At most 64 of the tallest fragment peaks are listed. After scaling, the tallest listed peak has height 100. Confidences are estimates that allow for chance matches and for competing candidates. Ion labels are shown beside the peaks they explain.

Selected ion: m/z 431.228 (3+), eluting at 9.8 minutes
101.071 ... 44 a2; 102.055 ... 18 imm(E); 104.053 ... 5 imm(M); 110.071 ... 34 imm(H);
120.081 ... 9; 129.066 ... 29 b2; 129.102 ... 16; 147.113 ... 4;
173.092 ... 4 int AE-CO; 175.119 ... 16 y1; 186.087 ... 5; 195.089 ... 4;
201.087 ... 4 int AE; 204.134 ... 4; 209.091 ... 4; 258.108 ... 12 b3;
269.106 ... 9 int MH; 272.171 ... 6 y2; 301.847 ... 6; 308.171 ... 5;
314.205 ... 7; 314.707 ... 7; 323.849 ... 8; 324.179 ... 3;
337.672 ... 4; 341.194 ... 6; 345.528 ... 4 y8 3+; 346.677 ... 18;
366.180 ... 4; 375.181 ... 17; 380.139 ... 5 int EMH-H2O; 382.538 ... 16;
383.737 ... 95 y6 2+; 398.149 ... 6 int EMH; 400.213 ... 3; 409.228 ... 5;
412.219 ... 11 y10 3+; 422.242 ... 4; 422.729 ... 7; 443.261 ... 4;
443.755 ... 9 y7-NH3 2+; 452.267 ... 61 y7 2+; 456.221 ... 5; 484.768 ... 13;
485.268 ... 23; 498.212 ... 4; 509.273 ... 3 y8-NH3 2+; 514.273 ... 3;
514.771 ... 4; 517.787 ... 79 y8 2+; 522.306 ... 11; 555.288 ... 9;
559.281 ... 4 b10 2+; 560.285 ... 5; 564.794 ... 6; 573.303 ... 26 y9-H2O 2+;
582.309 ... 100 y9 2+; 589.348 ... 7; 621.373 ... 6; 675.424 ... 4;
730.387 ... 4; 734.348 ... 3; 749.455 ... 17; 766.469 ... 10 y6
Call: GAEMHPQRIPR (prob. 99%)
Mods: none
Formula: C54H90N20O15S
Calculated mass: 1290.6615 Da
Explained intensity: 67%
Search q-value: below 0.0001
Protein's organism: Akkermansia muciniphila

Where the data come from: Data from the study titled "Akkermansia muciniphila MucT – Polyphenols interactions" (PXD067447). The sample was sourced from Akkermansia muciniphila ATCC BAA-835. Sample details: strain: MucT (ATCC BAA-835); material: cells; medium: basal medium; treatment: vehicle control; time: 21 h. Digest: trypsin. Fragment spectra were generated by HCD and measured on Orbitrap Exploris 480.